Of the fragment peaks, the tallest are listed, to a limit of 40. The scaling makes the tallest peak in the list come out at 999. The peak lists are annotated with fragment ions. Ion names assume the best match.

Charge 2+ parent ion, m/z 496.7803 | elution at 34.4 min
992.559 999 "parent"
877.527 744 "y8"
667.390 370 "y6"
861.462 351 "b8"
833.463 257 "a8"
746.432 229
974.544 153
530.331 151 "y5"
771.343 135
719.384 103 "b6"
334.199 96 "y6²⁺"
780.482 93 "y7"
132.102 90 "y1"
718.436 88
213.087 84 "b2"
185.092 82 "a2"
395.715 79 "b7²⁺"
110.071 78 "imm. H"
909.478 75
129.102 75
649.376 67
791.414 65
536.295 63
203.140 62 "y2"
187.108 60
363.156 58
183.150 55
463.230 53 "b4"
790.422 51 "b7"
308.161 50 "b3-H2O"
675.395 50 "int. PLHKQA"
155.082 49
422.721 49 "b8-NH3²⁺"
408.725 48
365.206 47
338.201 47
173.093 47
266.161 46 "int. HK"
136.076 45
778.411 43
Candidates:
* DPLHKQAAL (99%)
Modifications: none
Precursor mass error: +1.0 ppm
Share of listed intensity explained: 73%
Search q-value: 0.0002
Protein's organism: Homo sapiens
Measured neutral mass: 991.546 Da
Stretches of unproven order: K5-Q6

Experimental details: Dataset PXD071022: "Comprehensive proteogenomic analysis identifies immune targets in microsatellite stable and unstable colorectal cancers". Origin (species): Homo sapiens. The peptides under study were measured in the absence of a protease digestion step. Spectra from Orbitrap Ascend.